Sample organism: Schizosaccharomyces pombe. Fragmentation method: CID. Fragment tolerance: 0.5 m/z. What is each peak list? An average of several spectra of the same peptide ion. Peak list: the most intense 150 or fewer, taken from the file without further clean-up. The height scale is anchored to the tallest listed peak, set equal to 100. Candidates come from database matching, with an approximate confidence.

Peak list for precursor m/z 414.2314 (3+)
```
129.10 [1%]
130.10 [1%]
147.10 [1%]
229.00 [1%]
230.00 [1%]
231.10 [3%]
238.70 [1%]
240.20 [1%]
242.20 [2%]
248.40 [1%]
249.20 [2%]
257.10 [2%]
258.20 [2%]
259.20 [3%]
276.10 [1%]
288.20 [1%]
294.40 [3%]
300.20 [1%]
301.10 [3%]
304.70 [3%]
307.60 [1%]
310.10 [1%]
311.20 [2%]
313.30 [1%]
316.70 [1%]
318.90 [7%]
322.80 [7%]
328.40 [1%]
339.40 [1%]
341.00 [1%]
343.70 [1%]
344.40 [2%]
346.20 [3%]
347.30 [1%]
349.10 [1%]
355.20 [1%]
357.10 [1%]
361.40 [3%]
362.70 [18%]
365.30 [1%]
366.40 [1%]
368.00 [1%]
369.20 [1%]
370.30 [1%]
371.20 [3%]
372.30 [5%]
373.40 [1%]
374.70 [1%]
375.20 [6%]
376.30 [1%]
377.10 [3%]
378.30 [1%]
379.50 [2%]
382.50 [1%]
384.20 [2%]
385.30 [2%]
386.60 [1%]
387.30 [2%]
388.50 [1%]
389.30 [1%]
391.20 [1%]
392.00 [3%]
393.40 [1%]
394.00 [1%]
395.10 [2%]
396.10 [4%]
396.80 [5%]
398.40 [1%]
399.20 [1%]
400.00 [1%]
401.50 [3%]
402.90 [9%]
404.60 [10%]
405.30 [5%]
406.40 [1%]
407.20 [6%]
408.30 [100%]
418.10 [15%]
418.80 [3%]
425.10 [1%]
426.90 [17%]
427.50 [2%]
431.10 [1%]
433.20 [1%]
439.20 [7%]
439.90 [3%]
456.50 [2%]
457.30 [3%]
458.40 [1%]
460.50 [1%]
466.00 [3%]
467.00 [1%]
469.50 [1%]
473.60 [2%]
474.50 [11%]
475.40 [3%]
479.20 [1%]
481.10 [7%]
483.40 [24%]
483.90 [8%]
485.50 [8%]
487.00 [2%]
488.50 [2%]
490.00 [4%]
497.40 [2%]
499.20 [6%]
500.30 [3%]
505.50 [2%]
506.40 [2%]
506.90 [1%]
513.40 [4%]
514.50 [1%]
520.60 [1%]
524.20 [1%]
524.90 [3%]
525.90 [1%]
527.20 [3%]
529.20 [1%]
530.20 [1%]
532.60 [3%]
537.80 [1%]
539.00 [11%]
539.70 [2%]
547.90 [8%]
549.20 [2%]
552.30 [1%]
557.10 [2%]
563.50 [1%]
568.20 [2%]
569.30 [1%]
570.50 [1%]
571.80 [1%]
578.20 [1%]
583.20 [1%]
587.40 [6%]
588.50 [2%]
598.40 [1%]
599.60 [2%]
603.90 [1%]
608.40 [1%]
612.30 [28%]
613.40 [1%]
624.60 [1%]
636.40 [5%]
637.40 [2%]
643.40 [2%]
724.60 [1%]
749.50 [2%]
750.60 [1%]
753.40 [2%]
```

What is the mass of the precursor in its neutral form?
Computed: 1239.672 Da. Method: (m/z − 1.00728) × 3.

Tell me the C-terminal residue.
K, lysine.

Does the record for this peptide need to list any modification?
No, none to report.

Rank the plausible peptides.
QFLQHLQAQK
Confidence in the match: 99%

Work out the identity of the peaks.
346.20 (y3) | 362.70 (y6^2) | 408.30 (parent-H2O^3) | 426.90 (y7^2) | 483.40 (y8^2) | 539.00 (b9-H2O^2) | 587.40 (y5) | 588.50 (y5+i)

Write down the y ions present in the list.
y3, y5, y6, y7 and y8.